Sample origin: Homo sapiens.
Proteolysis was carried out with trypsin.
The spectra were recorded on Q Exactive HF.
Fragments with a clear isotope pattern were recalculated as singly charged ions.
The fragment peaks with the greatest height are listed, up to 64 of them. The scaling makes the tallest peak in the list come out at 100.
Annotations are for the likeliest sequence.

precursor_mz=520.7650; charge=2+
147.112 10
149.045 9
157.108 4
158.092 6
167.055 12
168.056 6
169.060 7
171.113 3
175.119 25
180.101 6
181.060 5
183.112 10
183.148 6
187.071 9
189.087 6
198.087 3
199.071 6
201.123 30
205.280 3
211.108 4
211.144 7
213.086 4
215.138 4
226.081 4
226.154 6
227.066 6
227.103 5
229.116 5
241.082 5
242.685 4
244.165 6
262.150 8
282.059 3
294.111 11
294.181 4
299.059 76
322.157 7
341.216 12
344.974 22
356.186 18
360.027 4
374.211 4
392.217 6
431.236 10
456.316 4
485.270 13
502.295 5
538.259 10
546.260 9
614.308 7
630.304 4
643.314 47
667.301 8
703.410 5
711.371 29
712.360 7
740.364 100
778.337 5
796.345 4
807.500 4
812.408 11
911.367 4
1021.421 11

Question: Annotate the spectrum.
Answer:
y1+ 147.112
y2+ 244.165
y3+ 341.216
y5+ 485.270
y6+ 614.308
y7+ 711.371
y7++ 356.186
y8+ 812.408
b2+ 229.116
y2-H2O+ 226.154
b2-H2O+ 211.108
a2+ 201.123

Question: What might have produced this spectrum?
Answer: EVTPESGPPK
ID confidence: confident, 99%